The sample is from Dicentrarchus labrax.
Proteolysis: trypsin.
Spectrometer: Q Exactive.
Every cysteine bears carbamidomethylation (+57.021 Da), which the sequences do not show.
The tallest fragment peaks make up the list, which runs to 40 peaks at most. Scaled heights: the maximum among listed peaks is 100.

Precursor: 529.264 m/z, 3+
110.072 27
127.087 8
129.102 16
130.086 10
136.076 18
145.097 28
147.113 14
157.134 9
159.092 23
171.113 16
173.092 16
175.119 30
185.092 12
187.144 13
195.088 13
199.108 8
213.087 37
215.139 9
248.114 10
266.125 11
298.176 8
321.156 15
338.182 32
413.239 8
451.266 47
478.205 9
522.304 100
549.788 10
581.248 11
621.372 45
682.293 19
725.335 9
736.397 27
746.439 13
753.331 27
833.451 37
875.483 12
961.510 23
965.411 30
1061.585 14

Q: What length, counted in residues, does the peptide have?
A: Residues: 14.

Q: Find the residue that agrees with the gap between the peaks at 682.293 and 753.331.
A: The residue matching the gap of 71.038 is alanine (A), residue mass 71.037.

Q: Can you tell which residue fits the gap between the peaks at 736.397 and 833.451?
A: Between the peaks lies a gap of 97.054, matching proline (P), for which the residue mass is 97.053.

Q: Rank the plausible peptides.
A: ATWEHGAPDVALYR - very high, 99%

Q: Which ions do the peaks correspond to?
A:
  110.072 H immonium
  136.076 Y immonium
  145.097 a2
  159.092 W immonium
  171.113 int(VA)
  173.092 b2
  175.119 y1
  185.092 int(PD-CO)
  195.088 int(HG)
  213.087 int(PD)
  266.125 int(HGA)
  321.156 y2-NH3
  338.182 y2
  451.266 y3
  522.304 y4
  549.788 y10++
  621.372 y5
  682.293 b6
  725.335 a7
  736.397 y6
  753.331 b7
  833.451 y7
  961.510 y9
  965.411 b9

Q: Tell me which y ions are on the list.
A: y1, y2, y3, y4, y5, y6, y7, y9 and y10.